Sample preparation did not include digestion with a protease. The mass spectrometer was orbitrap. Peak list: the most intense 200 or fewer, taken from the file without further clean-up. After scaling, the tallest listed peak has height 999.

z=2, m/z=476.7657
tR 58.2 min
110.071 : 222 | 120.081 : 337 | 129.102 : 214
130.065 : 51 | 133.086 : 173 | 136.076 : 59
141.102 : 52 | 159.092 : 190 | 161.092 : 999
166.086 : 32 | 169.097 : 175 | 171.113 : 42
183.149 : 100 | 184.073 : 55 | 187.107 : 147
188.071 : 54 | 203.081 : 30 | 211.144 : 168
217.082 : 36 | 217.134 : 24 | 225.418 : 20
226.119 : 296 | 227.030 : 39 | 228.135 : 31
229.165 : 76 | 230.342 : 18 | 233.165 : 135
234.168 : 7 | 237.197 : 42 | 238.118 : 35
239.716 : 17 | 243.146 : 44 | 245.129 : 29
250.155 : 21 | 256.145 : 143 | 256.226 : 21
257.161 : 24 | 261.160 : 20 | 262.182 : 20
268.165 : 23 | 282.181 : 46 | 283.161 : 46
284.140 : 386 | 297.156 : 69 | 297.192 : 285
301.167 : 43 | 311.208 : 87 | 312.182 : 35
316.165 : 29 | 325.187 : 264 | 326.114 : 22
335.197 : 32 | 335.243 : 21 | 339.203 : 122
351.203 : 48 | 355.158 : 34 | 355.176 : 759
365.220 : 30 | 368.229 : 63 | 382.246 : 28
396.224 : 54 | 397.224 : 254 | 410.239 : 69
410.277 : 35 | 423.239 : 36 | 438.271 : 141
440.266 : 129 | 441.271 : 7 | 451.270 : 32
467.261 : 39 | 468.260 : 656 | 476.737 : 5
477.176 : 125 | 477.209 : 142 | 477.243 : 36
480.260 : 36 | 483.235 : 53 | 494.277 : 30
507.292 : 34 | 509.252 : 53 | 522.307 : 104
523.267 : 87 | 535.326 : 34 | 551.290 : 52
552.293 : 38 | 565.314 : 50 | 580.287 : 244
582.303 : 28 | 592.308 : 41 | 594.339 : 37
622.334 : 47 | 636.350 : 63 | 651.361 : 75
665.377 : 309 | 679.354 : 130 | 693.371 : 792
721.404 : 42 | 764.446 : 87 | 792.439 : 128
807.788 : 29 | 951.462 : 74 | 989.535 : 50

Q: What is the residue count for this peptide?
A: It has 10 residues.

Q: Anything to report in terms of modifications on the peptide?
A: No.

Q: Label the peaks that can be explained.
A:
y2 +AA 161.092
b2 +LP 211.144
b3 +W 397.224
b4 +A 468.260
b5 +P 565.314
b6 +A 636.350
b7 +G 693.371
b8 +V 792.439
a2 183.149
a4 440.266
a7 665.377
a8 764.446
int. PAG 226.119
int. AGV 228.135
int. APAG 297.156
int. PAGV 325.187
int. PWA 355.176
int. PAGVA 396.224
int. PWAPA 523.267
int. PWAPAG 580.287
Imm-W 159.092
a4 isotope 441.271

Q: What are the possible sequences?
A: {"LPWAPAGVAA": "98%"}

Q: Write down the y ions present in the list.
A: y2.

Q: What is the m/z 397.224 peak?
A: The peak at m/z 397.224 is assigned to b3, which represents the first 3 residues (LPW), charge 1+.

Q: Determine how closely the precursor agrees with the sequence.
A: Since the calculated m/z is 476.7662, the error works out to -1.0 ppm.